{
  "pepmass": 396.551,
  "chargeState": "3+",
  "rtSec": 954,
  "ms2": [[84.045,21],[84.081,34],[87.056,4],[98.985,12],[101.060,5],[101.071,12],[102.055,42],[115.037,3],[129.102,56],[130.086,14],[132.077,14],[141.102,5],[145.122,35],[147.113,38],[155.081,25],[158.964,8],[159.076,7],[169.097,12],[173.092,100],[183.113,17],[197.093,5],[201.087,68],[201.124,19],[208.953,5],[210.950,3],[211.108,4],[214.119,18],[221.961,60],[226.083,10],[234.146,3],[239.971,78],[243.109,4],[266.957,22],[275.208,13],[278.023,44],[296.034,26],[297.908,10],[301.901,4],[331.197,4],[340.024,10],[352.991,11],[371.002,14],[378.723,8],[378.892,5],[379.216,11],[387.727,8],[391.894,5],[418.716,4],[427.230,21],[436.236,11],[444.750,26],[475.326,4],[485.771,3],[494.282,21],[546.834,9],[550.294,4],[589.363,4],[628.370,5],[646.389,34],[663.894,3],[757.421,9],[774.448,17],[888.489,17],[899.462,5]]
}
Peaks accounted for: 84.045 is imm E-18 | 84.081 is imm K-17 | 87.056 is imm N | 101.071 is imm Q | 102.055 is imm E | 129.102 is y1-18 | 130.086 is y1-17 | 147.113 is y1 | 173.092 is a2 | 201.087 is b2 | 275.208 is y2 | 378.723 is y7-18(2+) | 379.216 is y7-17(2+) | 387.727 is y7(2+) | 436.236 is y8-17(2+) | 444.750 is y8(2+) | 475.326 is y4 | 485.771 is y9-17(2+) | 494.282 is y9(2+) | 550.294 is y10-17(2+) | 589.363 is y5 | 646.389 is y6 | 757.421 is y7-17 | 774.448 is y7 | 888.489 is y8
Rank 1: AEVNQGNTVKK (confident, 99%)
Modified residues: none; Calculated monoisotopic mass: 1186.6306 Da; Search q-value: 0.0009; Measured neutral mass: 1186.631 Da

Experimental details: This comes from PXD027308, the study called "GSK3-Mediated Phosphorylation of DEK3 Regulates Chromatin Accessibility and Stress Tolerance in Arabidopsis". Biological source: Arabidopsis thaliana. Conditions of this sample: material: seedling nuclei; time: 10 days old; genotype: DEK3 T313D-GFP (phospho-mimic); treatment: GFP immunoprecipitation; extract: anti-GFP pull-down of cross-linked nuclear extract. Proteins were proteolysed with trypsin. Acquisition details: instrument Q Exactive, fragmentation HCD.